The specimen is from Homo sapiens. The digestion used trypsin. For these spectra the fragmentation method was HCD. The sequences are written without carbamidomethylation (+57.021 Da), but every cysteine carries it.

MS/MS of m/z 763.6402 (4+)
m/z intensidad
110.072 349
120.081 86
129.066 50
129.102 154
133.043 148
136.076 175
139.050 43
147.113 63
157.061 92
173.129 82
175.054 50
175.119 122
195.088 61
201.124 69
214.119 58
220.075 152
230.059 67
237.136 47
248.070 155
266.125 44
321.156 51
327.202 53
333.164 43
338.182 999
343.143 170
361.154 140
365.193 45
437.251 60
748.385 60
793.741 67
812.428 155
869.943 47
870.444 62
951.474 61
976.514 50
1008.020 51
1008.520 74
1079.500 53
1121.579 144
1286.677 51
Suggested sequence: CSLVNVHGAVLYDKFIRPEGEITDYR
Estimated confidence: good
PTMs: only the fixed ones
Formula: C136H211N37O41S
Theoretical neutral mass: 3050.5284 Da
Error: +1.1 ppm
Explained intensity: 87%
Protein match: Interferon-stimulated gene 20 kDa protein (ISG20, Q96AZ6)
Position in protein: 28-53
Taxon: Homo sapiens
Neutral mass: 3050.532 Da
Order not shown by the fragments: C1-S2, V4-V6, G8-V10, F15-R17, P18-D24
Peaks accounted for: {"y1": 175.119, "y2": 338.182, "y9": 1079.500, "y12²⁺": 748.385, "y13²⁺": 812.428, "y14²⁺": 869.943, "y15²⁺": 951.474, "y16²⁺": 1008.020, "y19²⁺": 1121.579, "y20³⁺": 793.741, "b2": 248.070, "b3": 361.154, "y2-NH3": 321.156, "b2-H2O": 230.059, "b3-H2O": 343.143, "a1": 133.043, "a2": 220.075, "int(GA)": 129.066, "int(SL-CO)": 173.129, "int(HG)": 195.088, "int(SL)": 201.124, "int(VN)": 214.119, "int(VH)": 237.136, "int(HGA)": 266.125, "int(LVN)": 327.202, "int(VHGA)": 365.193, "imm(H)": 110.072, "imm(F)": 120.081, "imm(Y)": 136.076, "y14²⁺+i": 870.444, "y16²⁺+i": 1008.520}